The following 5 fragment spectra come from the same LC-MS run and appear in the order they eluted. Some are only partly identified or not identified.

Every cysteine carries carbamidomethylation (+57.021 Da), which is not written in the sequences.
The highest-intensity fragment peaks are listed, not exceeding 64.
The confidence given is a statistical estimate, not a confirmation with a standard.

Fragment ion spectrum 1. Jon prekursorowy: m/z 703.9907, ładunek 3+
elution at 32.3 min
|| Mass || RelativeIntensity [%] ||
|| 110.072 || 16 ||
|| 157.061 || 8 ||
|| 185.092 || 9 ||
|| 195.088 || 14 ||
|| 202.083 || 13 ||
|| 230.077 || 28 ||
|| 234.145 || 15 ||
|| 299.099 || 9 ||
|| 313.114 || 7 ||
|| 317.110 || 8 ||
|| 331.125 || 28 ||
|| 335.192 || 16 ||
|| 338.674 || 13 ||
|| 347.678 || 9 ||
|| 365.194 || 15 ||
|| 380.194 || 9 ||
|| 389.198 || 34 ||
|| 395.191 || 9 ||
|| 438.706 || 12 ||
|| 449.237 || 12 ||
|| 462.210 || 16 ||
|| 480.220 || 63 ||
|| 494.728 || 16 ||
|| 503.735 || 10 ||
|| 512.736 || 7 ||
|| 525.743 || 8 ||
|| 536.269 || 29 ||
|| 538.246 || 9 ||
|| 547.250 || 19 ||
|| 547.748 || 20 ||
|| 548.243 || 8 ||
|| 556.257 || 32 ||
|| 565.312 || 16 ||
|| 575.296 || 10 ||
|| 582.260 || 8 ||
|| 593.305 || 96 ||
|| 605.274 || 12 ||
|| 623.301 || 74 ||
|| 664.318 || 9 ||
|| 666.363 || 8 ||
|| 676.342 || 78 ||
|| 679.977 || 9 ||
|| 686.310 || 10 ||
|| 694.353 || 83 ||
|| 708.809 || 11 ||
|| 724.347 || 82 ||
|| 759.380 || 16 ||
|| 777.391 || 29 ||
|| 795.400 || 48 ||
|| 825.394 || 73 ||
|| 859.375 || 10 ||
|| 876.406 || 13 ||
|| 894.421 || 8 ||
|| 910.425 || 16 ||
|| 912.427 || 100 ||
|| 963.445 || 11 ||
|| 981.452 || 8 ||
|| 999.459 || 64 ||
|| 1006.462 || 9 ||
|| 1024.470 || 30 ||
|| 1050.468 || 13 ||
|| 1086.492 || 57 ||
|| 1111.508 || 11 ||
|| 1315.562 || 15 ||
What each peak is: 234.145 (y2); 335.192 (y3); 449.237 (y4); 536.269 (y5); 623.301 (y6); 724.347 (y7); 825.394 (y8); 912.427 (y9); 999.459 (y10); 1086.492 (y11); 1315.562 (y13); 708.809 (y14^2+); 195.088 (b2); 365.194 (b4); 480.220 (b5); 593.305 (b6); 694.353 (b7); 347.678 (b7^2+); 795.400 (b8); 910.425 (b9); 1024.470 (b10); 512.736 (b10^2+); 1111.508 (b11); 556.257 (b11^2+); 894.421 (y9-H2O); 981.452 (y10-H2O); 462.210 (b5-H2O); 575.296 (b6-H2O); 676.342 (b7-H2O); 338.674 (b7-H2O^2+); 777.391 (b8-H2O); 389.198 (b8-H2O^2+); 1006.462 (b10-H2O); 503.735 (b10-H2O^2+); 547.250 (b11-H2O^2+); 565.312 (a6); 202.083 (int. NS); 230.077 (int. N(deam)N); 299.099 (int. N(deam)NS-H2O); 313.114 (int. TN(deam)N-H2O); 317.110 (int. N(deam)NS); 331.125 (int. TN(deam)N); 110.072 (immonium H); 547.748 (b11-H2O^2+ iso1)
Call: HGGLDLTTN(deam)NSSSTTSSNTSK, 0.90; else HGGLDLTTNN(deam)SSSTTSSNTSK, 0.10
Same sequence; the site is what is uncertain.
Theoretical neutral mass: 2108.9458 Da

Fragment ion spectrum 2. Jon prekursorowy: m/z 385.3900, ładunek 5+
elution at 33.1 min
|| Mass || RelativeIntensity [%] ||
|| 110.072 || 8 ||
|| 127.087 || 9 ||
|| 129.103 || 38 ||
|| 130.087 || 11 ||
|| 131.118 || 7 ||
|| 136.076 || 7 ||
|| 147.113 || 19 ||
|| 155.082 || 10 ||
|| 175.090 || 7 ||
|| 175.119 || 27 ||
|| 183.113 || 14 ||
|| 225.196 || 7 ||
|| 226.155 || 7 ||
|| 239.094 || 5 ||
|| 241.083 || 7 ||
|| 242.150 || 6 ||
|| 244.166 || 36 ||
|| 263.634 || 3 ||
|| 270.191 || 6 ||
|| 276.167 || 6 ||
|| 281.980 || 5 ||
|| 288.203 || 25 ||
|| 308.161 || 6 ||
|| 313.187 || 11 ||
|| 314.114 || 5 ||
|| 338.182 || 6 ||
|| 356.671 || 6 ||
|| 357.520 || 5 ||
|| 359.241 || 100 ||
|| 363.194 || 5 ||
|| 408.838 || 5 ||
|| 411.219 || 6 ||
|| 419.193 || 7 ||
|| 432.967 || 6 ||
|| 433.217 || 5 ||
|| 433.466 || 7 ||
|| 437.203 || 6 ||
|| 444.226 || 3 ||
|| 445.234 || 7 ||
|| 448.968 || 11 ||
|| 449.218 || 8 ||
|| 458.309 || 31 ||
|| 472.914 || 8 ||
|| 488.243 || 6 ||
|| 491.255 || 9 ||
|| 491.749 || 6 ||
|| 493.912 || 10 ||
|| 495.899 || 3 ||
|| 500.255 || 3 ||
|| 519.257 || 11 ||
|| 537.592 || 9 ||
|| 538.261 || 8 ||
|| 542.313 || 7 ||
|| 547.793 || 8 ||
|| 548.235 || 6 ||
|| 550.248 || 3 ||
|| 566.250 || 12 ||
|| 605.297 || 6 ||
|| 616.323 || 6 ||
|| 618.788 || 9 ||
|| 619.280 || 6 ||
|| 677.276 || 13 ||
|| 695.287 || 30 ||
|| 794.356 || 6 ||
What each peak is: 147.113 (y1); 244.166 (y2); 491.255 (y8^2+); 547.793 (y9^2+); 616.323 (y10^2+); 411.219 (y10^3+); 493.912 (y12^3+); 537.592 (y13^3+); 242.150 (b2); 313.187 (b3); 444.226 (b4); 129.103 (y1-H2O); 130.087 (y1-NH3); 226.155 (y2-H2O); 110.072 (immonium H)
Call: LQAMM(ox)THLHMRPSEPK, 0.70; else LQAM(ox)MTHLHMRPSEPK, 0.15
Same sequence; the site is what is uncertain.

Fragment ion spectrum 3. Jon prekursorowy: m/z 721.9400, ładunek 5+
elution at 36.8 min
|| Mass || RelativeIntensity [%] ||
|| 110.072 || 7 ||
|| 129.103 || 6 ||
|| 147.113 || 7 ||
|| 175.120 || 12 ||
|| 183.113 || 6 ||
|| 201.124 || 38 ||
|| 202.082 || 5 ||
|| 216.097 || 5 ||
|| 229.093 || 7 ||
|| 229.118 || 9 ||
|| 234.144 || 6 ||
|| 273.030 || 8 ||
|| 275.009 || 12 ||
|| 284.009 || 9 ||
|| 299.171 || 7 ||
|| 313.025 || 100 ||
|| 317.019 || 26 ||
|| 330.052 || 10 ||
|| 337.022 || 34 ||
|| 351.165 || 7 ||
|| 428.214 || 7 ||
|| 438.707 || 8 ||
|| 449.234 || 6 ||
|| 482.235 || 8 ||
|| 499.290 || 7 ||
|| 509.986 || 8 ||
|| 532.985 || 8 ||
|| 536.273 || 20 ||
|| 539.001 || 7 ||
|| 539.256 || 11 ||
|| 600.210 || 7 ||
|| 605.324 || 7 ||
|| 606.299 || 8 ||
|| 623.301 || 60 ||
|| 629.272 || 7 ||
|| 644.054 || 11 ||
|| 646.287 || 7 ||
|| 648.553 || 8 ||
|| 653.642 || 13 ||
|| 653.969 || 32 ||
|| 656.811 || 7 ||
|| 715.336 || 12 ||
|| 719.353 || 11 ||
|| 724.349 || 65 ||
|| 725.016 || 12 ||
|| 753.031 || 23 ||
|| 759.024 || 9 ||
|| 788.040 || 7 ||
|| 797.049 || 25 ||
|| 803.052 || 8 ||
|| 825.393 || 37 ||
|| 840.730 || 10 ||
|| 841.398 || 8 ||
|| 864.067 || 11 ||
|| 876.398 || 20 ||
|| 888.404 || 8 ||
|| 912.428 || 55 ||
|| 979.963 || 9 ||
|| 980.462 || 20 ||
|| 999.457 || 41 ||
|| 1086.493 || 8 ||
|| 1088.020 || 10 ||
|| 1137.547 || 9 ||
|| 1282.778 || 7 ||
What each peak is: 147.113 (y1); 234.144 (y2); 449.234 (y4); 536.273 (y5); 623.301 (y6); 724.349 (y7); 825.393 (y8); 912.428 (y9); 999.457 (y10); 1086.493 (y11); 803.052 (y24^3+); 229.118 (b2); 841.398 (b8); 840.730 (b24^3+); 129.103 (y1-H2O); 979.963 (b19-H2O^2+); 980.462 (b19-NH3^2+); 1137.547 (b22-H2O^2+); 201.124 (a2); 202.082 (int. NS); 216.097 (int. TN); 229.093 (int. NN); 110.072 (immonium H)
Call: EVTGVHSMEDNGIKHGGLDLTTNNSSSTTSSNTSK, 0.90
Theoretical neutral mass: 3604.6547 Da

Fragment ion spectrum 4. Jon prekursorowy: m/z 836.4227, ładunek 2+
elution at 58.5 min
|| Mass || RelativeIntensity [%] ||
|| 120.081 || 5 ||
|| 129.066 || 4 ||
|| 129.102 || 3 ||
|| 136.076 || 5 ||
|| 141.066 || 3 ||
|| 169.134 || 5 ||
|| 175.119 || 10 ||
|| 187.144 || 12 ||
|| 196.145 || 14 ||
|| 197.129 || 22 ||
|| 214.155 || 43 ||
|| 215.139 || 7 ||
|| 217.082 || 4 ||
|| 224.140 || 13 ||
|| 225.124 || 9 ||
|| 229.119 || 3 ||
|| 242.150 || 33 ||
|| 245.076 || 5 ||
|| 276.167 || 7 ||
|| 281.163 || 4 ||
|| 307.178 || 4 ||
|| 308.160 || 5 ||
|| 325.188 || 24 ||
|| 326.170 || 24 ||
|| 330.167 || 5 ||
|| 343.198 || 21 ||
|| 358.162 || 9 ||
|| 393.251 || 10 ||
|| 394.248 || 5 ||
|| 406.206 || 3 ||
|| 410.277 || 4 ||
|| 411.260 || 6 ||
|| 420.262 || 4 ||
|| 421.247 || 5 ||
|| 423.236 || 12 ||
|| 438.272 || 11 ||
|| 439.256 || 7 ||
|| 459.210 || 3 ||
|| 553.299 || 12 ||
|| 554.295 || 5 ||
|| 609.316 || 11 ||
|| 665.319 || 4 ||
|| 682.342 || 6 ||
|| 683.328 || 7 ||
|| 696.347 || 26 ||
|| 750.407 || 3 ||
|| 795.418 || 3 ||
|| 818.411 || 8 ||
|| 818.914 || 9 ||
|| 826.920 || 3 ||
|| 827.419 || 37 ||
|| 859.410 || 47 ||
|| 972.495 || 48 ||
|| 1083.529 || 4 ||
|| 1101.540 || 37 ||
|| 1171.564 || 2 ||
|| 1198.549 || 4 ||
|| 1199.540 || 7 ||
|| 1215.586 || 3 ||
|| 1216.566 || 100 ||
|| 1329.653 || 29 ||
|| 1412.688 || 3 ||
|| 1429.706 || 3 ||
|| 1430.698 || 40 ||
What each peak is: 175.119 (y1); 276.167 (y2); 423.236 (y3); 609.316 (y4); 696.347 (y5); 859.410 (y6); 972.495 (y7); 1101.540 (y8); 1216.566 (y9); 1329.653 (y10); 1430.698 (y11); 242.150 (b2); 343.198 (b3); 406.206 (y3-NH3); 1083.529 (y8-H2O); 1198.549 (y9-H2O); 1199.540 (y9-NH3); 1412.688 (y11-H2O); 224.140 (b2-H2O); 225.124 (b2-NH3); 325.188 (b3-H2O); 326.170 (b3-NH3); 438.272 (b4-H2O); 439.256 (b4-NH3); 553.299 (b5-H2O); 682.342 (b6-H2O); 683.328 (b6-NH3); 214.155 (a2); 827.419 (p-H2O^2+); 187.144 (int. LT-CO); 197.129 (int. LT-H2O); 215.139 (int. LT); 217.082 (int. N(deam)E-CO); 229.119 (int. LN(deam)); 245.076 (int. N(deam)E); 330.167 (int. TLN(deam)); 358.162 (int. LN(deam)E); 459.210 (int. TLN(deam)E); 120.081 (immonium F); 136.076 (immonium Y)
Call: QLTLN(deam)EIYSWFTR, 0.99
Theoretical neutral mass: 1670.8304 Da

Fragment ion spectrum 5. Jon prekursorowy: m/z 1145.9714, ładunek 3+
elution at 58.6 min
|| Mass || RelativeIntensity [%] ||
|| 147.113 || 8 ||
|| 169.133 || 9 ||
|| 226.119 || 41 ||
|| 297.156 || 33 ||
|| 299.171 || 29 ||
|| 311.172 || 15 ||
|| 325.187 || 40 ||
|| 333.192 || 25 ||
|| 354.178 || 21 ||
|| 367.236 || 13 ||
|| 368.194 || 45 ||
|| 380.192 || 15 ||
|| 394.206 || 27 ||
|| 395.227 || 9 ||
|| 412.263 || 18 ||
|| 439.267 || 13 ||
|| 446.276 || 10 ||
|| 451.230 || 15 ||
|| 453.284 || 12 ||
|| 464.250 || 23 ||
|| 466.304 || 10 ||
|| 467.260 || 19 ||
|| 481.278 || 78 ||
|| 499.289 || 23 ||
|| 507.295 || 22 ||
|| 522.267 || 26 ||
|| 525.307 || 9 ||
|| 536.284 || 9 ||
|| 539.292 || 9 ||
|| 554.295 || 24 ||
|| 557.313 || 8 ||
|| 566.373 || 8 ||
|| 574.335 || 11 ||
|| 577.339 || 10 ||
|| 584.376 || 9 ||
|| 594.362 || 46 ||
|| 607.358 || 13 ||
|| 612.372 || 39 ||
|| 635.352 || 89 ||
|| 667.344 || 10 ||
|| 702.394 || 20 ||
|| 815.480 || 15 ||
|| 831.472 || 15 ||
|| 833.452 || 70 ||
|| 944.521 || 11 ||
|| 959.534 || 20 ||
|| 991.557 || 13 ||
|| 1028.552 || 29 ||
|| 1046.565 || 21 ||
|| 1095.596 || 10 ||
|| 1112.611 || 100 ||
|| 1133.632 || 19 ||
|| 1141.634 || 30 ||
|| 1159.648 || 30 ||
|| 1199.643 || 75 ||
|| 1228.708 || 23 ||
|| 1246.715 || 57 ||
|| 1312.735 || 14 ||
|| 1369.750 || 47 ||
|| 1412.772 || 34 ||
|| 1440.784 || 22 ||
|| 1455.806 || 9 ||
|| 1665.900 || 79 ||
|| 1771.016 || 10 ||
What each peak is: 147.113 (y1); 333.192 (y2); 446.276 (y3); 574.335 (y4); 702.394 (y5); 815.480 (y6); 944.521 (y7); 1112.611 (y9); 1199.643 (y10); 1312.735 (y11); 1369.750 (y12); 1440.784 (y13); 1665.900 (y15); 833.452 (y15^2+); 1095.596 (y20^2+); 1412.772 (y27^2+); 299.171 (b3); 499.289 (b5); 612.372 (b6); 991.557 (b10); 1133.632 (b12); 1246.715 (b13); 1771.016 (b18); 557.313 (y4-NH3); 464.250 (y7-NH3^2+); 395.227 (b4-NH3); 481.278 (b5-H2O); 594.362 (b6-H2O); 1228.708 (b13-H2O); 584.376 (a6); 226.119 (int. PQ); 297.156 (int. PQA); 325.187 (int. PVQ); 354.178 (int. PGQA); 380.192 (int. PPGQ); 451.230 (int. PPGQA); 467.260 (int. PQAGL); 522.267 (int. PPGQAA); 525.307 (int. PVQSL); 554.295 (int. PQAGLS); 667.344 (int. PAEIQQ)
Call: QGLISIPPGQAALPVQSLPQAGLSPAEIQQLWK, 0.99
Theoretical neutral mass: 3434.8926 Da

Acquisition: Species sampled: Homo sapiens. The protein sample was treated with trypsin for digestion. MS2 fragmentation method: HCD.